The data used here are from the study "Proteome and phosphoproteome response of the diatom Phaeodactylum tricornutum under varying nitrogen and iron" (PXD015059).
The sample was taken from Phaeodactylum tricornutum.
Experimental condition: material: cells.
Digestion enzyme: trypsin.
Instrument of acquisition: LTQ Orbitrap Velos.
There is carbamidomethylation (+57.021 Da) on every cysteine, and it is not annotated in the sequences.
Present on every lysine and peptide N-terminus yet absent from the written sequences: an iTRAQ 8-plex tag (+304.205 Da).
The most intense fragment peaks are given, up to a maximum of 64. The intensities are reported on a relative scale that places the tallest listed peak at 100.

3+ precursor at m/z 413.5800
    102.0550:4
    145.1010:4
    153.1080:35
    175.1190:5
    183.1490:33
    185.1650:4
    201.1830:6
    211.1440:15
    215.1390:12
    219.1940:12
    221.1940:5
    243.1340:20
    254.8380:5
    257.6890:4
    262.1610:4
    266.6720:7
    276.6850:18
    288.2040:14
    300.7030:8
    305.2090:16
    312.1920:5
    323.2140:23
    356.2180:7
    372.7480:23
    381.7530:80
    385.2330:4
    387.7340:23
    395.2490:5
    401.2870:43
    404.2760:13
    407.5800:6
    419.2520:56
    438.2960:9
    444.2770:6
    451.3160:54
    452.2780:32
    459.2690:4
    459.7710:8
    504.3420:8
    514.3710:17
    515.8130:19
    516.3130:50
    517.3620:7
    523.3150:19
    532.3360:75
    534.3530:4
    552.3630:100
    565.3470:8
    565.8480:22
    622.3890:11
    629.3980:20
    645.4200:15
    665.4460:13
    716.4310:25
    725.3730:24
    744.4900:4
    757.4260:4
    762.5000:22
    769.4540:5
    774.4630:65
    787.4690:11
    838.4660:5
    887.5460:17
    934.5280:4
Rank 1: FASDIIIR (confidence 90%)
Modifications: only the fixed ones
Molecular formula: C50[13C]7H95N14[15N]O15
Calculated monoisotopic mass: 1237.7337 Da
Intensity explained: 19%
Bonds covered: 7 of 7
Source protein: Zeaxanthin epoxidase (ZEP3, B7FUR7)
Position in protein: 429-436
Observed mass: 1237.718 Da
Assignments: 175.1190 y1 | 257.6890 y4++ | 288.2040 y2 | 385.2330 y7-H2O++ | 401.2870 y3 | 407.5800 prec-H2O+++ | 452.2780 b1 | 514.3710 y4 | 523.3150 b2 | 629.3980 y5 | 716.4310 y6 | 725.3730 b4 | 769.4540 y7-H2O | 787.4690 y7 | 838.4660 b5